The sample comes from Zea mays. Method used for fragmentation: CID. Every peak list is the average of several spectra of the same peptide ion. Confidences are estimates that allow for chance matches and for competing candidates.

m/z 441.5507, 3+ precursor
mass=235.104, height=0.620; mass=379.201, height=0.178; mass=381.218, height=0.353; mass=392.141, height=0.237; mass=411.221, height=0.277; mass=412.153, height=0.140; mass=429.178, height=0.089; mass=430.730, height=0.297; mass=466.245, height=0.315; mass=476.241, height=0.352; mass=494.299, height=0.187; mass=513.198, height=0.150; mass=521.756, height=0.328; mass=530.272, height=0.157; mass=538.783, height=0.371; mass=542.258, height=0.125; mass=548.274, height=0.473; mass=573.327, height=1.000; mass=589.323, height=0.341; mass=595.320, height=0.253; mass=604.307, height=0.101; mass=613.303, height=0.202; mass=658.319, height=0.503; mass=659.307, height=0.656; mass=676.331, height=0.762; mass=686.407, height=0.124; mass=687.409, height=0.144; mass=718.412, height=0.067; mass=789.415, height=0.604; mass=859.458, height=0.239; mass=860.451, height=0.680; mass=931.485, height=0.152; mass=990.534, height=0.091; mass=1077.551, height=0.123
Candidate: DFEAAIQHYTK
Estimated probability: 99%
Modifications: none | Formula: C60H87N15O19 | Explained intensity: 61%
Assigned peaks: 411.221 -> y3 +YTK, 548.274 -> y4 +H, 676.331 -> y5 +Q, 789.415 -> y6 +I, 860.451 -> y7 +A, 430.730 -> y7(2+), 931.485 -> y8 +A, 466.245 -> y8(2+), 604.307 -> y10(2+) +FE, 392.141 -> b3 +DFE, 530.272 -> y4-H2O, 658.319 -> y5-H2O, 659.307 -> y5-NH3, 521.756 -> y9-H2O(2+), 235.104 -> a2, 379.201 -> int. IQH, 429.178 -> int. QHY, 542.258 -> int. IQHY